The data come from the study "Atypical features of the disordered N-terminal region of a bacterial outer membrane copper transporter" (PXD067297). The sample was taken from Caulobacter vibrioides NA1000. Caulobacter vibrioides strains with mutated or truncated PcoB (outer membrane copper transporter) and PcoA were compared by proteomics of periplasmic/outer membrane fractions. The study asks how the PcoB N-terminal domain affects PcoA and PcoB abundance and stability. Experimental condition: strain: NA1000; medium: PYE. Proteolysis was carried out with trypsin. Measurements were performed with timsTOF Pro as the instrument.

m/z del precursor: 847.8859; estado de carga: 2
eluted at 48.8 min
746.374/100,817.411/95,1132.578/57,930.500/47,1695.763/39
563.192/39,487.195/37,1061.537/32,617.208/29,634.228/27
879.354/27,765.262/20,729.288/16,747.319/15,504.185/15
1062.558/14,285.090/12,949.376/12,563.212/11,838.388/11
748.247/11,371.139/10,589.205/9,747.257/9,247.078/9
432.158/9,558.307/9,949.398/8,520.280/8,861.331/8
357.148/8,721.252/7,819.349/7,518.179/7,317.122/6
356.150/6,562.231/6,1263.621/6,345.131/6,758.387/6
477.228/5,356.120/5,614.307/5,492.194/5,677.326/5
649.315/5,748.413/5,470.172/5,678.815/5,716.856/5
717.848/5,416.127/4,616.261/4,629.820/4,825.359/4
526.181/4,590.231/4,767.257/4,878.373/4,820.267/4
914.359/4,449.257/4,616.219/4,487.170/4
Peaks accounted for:
m/z 746.374: y6
m/z 817.411: y7
m/z 1132.578: y10
m/z 930.500: y8
m/z 563.192: b5
m/z 1061.537: y9
m/z 617.208: b6-17
m/z 634.228: b6
m/z 765.262: b7
m/z 748.247: b7-17
m/z 747.257: b7-18
m/z 247.078: b2
m/z 432.158: b4
m/z 949.398: b9
m/z 520.280: y4
m/z 861.331: b8-17
m/z 1263.621: y11
m/z 649.315: y5
m/z 878.373: b8
m/z 616.219: b6-18
Candidate peptides:
#1 MDANMAMLAPEELMK [confident]
Modified residues: none
Calculated monoisotopic mass: 1693.7548 Da
Precursor mass error: +1.5 ppm
Bond coverage: 9 of 14
Taxon: Caulobacter vibrioides